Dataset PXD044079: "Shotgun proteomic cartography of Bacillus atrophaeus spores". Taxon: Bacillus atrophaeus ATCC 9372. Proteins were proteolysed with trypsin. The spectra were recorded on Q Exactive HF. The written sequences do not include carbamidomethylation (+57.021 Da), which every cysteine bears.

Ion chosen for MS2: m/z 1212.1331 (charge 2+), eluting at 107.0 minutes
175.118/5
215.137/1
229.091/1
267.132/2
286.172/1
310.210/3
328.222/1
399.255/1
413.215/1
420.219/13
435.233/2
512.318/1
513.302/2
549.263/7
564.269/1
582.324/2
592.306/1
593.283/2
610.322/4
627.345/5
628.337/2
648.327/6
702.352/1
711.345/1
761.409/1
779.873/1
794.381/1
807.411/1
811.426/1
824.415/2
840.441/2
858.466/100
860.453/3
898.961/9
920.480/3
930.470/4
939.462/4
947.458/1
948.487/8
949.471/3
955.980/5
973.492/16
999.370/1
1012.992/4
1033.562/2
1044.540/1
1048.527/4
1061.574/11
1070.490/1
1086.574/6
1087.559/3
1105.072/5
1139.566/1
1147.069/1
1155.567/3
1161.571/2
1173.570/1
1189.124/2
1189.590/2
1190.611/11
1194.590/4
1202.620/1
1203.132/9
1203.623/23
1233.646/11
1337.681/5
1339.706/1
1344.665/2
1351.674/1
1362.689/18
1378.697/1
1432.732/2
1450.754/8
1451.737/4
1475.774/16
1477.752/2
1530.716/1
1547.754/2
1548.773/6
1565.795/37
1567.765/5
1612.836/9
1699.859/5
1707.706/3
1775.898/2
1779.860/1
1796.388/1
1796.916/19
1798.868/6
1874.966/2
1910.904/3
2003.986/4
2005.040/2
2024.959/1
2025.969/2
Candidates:
#1 ITLANNPSHLEFIDPIVEGSTR (prob. 99%)
Chemical formula: C107H171N29O35
Theoretical neutral mass: 2422.2492 Da
Matched intensity: 80%
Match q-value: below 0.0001
Protein: 2-oxoglutarate dehydrogenase E1 component (sucA, A0ABM5LXN8)
Location: 315-336
Protein's organism: Bacillus atrophaeus
Precursor neutral mass: 2422.252 Da
Annotated peaks: 175.118 -> y1+, 215.137 -> b2+, 229.091 -> int. NN, 310.210 -> b3-H2O+, 328.222 -> b3+, 399.255 -> b4+, 413.215 -> int. LANN, 420.219 -> y4+, 435.233 -> int. PSHL, 513.302 -> b5+, 549.263 -> y5+, 610.322 -> b6-NH3+, 627.345 -> b6+, 648.327 -> y6+, 711.345 -> int. PSHLEF, 761.409 -> y7+, 811.426 -> b8+, 858.466 -> y8+, 898.961 -> y16++, 930.470 -> b9-H2O+, 947.458 -> y17-NH3++, 948.487 -> b9+, 955.980 -> y17++, 973.492 -> y9+, 1012.992 -> y18++, 1044.540 -> b10-NH3+, 1048.527 -> y19++, 1061.574 -> b10+, 1086.574 -> y10+, 1105.072 -> y20++, 1147.069 -> y21-NH3++, 1173.570 -> b11-NH3+, 1190.611 -> b11+, 1203.132 -> parent-H2O++, 1203.623 -> parent-NH3++, 1233.646 -> y11+, 1337.681 -> b12+, 1344.665 -> y12-H2O+, 1362.689 -> y12+, 1450.754 -> b13+, 1475.774 -> y13+, 1548.773 -> b14-NH3+, 1565.795 -> b14+, 1612.836 -> y14+, 1699.859 -> y15+, 1796.916 -> y16+